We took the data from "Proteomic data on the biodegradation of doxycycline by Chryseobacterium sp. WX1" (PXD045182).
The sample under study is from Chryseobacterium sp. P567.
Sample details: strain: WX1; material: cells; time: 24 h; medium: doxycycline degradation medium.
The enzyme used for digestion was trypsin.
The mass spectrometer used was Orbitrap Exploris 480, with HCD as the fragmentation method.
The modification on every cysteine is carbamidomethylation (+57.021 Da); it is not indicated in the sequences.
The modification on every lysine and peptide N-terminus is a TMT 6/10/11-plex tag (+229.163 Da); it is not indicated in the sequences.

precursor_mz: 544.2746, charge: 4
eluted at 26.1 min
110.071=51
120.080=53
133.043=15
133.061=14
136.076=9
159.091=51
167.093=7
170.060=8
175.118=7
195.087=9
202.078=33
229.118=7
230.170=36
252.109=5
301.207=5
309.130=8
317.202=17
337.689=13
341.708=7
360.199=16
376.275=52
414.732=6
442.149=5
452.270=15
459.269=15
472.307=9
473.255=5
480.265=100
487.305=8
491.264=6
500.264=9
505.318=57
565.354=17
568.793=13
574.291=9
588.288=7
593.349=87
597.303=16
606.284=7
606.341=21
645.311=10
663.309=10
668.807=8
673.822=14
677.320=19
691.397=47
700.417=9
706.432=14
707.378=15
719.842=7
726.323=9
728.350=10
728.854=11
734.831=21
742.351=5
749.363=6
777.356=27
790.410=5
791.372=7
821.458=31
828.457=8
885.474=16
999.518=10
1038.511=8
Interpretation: SYILDCGHNGHWEK
Reliability: 0.99
Modified residues: only the fixed ones; Error: -4.0 ppm; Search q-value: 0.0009; Precursor neutral mass: 2173.069 Da; Order not fixed by the main ion series: none
Marked peaks:
y1	376.275
y2	505.318
y3	691.397
y4	828.457
y4^2+	414.732
y5	885.474
y6	999.518
y6^2+	500.264
y7^2+	568.793
y8^2+	597.303
y9^2+	677.320
y10^2+	734.831
y11^2+	791.372
b1	317.202
b2	480.265
b3	593.349
b4	706.432
b5	821.458
b7	1038.511
b8^2+	588.288
b9^2+	645.311
b10^2+	673.822
b11^2+	742.351
y2-H2O	487.305
y3-NH3^2+	337.689
y9-NH3^2+	668.807
y10-NH3^2+	726.323
a2	452.270
a3	565.354
internal GH-CO	167.093
internal GH	195.087
internal LD	229.118
internal HN	252.109
internal GHN	309.130
immonium H	110.071
immonium C(cam)	133.043
immonium Y	136.076
immonium W	159.091
whole tag	230.170